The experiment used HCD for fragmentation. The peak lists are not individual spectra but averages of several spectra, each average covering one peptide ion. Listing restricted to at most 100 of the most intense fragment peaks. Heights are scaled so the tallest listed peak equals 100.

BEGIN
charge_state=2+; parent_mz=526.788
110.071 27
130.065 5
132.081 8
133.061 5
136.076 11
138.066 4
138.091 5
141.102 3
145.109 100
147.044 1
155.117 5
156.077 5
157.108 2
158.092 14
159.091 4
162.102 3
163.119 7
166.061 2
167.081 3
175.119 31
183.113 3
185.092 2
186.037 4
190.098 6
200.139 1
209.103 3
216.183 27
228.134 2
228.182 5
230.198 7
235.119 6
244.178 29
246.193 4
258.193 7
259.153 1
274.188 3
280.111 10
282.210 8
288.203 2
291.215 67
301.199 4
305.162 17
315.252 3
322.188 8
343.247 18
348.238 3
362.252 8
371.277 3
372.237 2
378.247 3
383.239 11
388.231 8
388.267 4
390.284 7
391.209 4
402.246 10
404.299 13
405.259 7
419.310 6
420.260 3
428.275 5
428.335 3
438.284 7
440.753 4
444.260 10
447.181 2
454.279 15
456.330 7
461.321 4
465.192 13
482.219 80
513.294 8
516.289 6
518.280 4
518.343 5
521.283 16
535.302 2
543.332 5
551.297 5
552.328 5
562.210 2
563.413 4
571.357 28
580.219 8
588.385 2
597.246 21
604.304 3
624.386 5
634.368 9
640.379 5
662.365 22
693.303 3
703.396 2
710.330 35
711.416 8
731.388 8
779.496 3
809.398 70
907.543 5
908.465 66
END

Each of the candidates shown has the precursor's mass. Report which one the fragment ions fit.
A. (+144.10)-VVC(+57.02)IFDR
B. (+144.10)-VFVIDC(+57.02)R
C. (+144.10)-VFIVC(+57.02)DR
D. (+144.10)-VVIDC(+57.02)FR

Select D ((+144.10)-VVIDC(+57.02)FR). b and y ions matched to peaks: 5 for A, 3 for B, 3 for C and 11 for D.

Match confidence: 99%
Fragment assignments:
cleaved tag 145.11
y1-H2O+ 157.11
y1-NH3+ 158.09
y1+ 175.12
a1+ 216.18
b1+ 244.18
y2-NH3+ 305.16
a2+ 315.25
y2+ 322.19
b2+ 343.25
a3+ 428.34
b3+ 456.33
y3-NH3+ 465.19
y3+ 482.22
prec-NH3++ 518.28
b4+ 571.36
y4-NH3+ 580.22
y4+ 597.25
y5-NH3+ 693.30
a5+ 703.40
y5+ 710.33
b5+ 731.39
y6+ 809.40